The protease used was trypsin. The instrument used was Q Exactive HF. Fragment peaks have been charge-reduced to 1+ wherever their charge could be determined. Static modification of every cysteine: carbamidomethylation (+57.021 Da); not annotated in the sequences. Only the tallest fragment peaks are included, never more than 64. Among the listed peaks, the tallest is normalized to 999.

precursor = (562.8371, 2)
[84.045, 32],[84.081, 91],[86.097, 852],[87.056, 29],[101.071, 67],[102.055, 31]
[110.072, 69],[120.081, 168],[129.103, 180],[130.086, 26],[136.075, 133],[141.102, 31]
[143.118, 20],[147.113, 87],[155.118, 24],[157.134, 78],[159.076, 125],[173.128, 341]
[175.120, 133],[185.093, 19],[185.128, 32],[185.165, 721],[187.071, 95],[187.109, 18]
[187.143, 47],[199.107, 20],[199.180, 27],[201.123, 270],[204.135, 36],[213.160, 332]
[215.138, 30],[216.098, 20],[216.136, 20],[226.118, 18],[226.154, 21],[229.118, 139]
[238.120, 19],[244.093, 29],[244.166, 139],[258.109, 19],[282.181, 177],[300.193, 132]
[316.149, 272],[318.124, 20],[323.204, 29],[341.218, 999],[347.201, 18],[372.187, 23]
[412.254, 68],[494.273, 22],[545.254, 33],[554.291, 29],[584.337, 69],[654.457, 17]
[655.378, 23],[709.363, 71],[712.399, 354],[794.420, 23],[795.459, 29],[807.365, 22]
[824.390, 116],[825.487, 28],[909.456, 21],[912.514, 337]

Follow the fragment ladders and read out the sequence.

The neutral mass of the precursor (m/z 562.8371, 2+) is 1123.660 Da.

y series (read from the C-terminus; start 19.018, water plus a proton):
y1 147.113: +128.095 = K
y2 244.166: +97.053 = P
y3 341.218: +97.052 = P
y4 412.254: +71.036 = A
y6 584.337: +172.083 = maybe A + T; order not shown
y7 655.378: +71.041 = A
y8 712.399: +57.021 = G
y9 825.487: +113.088 = L/I
y10 912.514: +87.027 = S
From: last y ion; to: whole peptide (MH+); difference: 212.15 = maybe L/I + V; order not shown

b-ion ladder, read starting at the N-terminus, from a single proton (1.007):
b2 213.160: +212.153 = maybe L/I + V; order not shown
b3 300.193: +87.033 = S

Combined: [212.153 Da]SLGA[172.083 Da]APPK. These steps give only the mass of each gap. L = Leu or Ile.

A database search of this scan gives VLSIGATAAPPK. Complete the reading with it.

Gap 212.153 -> VL (212.152)
Gap 172.083 -> TA (172.085)
Its calculated mass is 1123.660 Da, and the precursor gives 1123.660.

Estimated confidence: 99%
Ions assigned:
84.08	imm. K-NH3
86.10	imm. L/I
129.10	y1-H2O
130.09	y1-NH3
147.11	y1
173.13	internal LS-CO
185.17	a2
201.12	internal LS
213.16	b2
226.15	y2-H2O
244.17	y2
282.18	b3-H2O
300.19	b3
341.22	y3
412.25	y4
584.34	y6
655.38	y7
712.40	y8
825.49	y9
912.51	y10